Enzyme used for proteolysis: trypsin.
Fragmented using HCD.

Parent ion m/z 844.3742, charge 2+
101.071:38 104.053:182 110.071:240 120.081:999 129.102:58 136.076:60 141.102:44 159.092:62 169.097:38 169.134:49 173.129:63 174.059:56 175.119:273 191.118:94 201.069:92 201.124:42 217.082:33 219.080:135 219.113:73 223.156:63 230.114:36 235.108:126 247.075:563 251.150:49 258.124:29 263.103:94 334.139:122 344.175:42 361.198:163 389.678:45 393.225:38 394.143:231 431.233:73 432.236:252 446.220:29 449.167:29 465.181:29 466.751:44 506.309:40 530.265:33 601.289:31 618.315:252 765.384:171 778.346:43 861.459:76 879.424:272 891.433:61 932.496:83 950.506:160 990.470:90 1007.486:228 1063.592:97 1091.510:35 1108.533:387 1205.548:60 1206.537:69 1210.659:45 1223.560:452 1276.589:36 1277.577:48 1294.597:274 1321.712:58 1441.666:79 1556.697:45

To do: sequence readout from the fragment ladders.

A precursor at m/z 844.3742 with charge 2+ means a neutral mass of 1686.734 Da.

y-ion ladder, read starting at the C-terminus, from H2O plus a proton (19.018):
y1 175.119: +156.101 = R
y2 361.198: +186.079 = W
y3 432.236: +71.038 = A
y4 618.315: +186.079 = W
y5 765.384: +147.069 = F
y6 879.424: +114.040 = N
y7 1007.486: +128.062 = Q
y8 1108.533: +101.047 = T
y9 1223.560: +115.027 = D
y10 1294.597: +71.037 = A
y11 1441.666: +147.069 = F
y12 1556.697: +115.031 = D
From the final y ion to the whole peptide (MH+): 131.04 = M

b series read N-terminus first; origin at a proton (1.007):
b2 247.075: +246.068 = a gap consistent with D + M
b3 394.143: +147.068 = F
b4 465.181: +71.038 = A

Sequence matched: MDFADTQNFWAWR (theoretical mass 1686.725 Da).

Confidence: almost certain, 99%
Peak annotations: {"101.071": "Q immonium", "104.053": "M immonium", "120.081": "F immonium", "159.092": "W immonium", "175.119": "y1", "191.118": "int(FA-CO)", "217.082": "int(DT)", "219.080": "a2", "219.113": "int(FA)", "230.114": "int(TQ)", "235.108": "int(DF-CO)", "247.075": "b2", "258.124": "int(WA)", "263.103": "int(DF)", "334.139": "int(DFA)", "344.175": "y2-NH3", "361.198": "y2", "394.143": "b3", "432.236": "y3", "449.167": "int(DFAD)", "465.181": "b4", "601.289": "y4-NH3", "618.315": "y4", "765.384": "y5", "879.424": "y6", "1007.486": "y7", "1091.510": "y8-NH3", "1108.533": "y8", "1205.548": "y9-H2O", "1206.537": "y9-NH3", "1223.560": "y9", "1276.589": "y10-H2O", "1277.577": "y10-NH3", "1294.597": "y10", "1441.666": "y11", "1556.697": "y12"}